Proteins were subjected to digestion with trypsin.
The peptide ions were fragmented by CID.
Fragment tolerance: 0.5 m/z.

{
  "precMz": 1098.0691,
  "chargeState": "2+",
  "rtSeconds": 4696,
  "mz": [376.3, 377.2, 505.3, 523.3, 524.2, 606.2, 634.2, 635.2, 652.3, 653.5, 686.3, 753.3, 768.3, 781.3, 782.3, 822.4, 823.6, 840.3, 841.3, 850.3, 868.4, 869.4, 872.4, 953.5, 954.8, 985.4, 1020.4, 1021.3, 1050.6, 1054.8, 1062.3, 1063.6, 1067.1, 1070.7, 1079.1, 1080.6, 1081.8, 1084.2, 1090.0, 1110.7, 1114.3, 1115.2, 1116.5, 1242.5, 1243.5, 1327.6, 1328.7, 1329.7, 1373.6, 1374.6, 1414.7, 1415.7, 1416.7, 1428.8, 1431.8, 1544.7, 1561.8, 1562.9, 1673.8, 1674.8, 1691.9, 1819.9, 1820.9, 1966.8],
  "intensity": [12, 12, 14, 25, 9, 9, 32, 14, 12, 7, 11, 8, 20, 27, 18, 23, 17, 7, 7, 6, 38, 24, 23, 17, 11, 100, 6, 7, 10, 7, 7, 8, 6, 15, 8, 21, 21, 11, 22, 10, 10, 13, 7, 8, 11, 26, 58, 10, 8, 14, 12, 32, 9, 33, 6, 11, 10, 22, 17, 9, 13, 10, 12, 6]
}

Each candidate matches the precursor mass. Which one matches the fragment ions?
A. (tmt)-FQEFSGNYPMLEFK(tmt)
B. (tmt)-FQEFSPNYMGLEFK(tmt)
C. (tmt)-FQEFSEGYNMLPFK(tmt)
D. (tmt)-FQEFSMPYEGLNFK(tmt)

Result: B, (tmt)-FQEFSPNYMGLEFK(tmt). Matched fragment ions of the b and y series: 12 for A, 18 for B, 12 for C and 11 for D.

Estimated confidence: 99%
Marked peaks: 868.4 [b5], 634.2 [b3], 781.3 [b4], 1327.6 [y9], 523.3 [y2], 869.4 [b5 13C], 822.4 [y5], 1090.0 [parent-NH3^2], 1673.8 [y12-NH3], 953.5 [y6], 505.3 [b2], 635.2 [b3 13C], 377.2 [b1], 652.3 [y3], 1414.7 [y10], 1820.9 [b13 13C], 376.3 [y1], 1544.7 [y11-NH3], 1561.8 [y11], 1819.9 [b13], 1674.8 [y12-NH3 13C], 606.2 [a3], 524.2 [y2 13C], 1373.6 [b9], 1242.5 [b8], 753.3 [a4], 1116.5 [y7], 1062.3 [b7-NH3], 840.3 [a5], 653.5 [y3 13C], 850.3 [b5-H2O]